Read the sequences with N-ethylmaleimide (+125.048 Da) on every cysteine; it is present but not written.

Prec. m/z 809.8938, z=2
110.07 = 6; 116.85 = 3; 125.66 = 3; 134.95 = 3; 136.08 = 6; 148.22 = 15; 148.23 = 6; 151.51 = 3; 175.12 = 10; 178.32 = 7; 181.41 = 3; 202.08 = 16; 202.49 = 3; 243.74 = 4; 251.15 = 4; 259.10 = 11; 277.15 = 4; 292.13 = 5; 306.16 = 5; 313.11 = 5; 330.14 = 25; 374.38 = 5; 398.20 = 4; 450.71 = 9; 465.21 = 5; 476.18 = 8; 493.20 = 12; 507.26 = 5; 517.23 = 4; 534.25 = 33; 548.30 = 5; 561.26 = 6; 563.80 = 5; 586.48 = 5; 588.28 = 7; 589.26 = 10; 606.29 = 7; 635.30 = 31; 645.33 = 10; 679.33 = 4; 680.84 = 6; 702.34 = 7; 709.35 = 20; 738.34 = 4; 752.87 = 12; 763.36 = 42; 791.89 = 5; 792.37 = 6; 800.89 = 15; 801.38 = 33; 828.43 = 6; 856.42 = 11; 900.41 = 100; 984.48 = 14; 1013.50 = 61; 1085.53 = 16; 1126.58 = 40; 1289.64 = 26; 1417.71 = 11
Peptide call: NSGAYLLHQTPMMR (prob. 50%); NSGAYLIHQTPMMR (prob. 50%)
Assigned peaks for the leading candidate:
110.07 imm H
136.08 imm Y
175.12 y_1
202.08 b_2
251.15 int. LH
259.10 b_3
277.15 int. YL
292.13 int. GAY
306.16 y_2
313.11 b_4-17
330.14 b_4
450.71 y_7(2+)
476.18 b_5-17
493.20 b_5
507.26 y_8(2+)
517.23 y_4-17
534.25 y_4
563.80 y_9(2+)
588.28 b_6-18
589.26 b_6-17
606.29 b_6
635.30 y_5
645.33 y_10(2+)
680.84 y_11(2+)
702.34 b_7-17
709.35 y_12(2+)
752.87 y_13(2+)
763.36 y_6
800.89 precursor-18(2+)
801.38 precursor-17(2+)
828.43 a_8
856.42 b_8
900.41 y_7
984.48 b_9
1013.50 y_8
1085.53 b_10
1126.58 y_9
1289.64 y_10
1417.71 y_12

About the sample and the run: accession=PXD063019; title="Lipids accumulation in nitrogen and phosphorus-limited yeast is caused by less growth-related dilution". Species in the dataset: Yarrowia lipolytica and Rhodotorula toruloides. Sample details: strain: IFO0880; material: cells; method: label-free data-dependent acquisition, Orbitrap Fusion Lumos. Proteins were digested with trypsin. These are HCD spectra.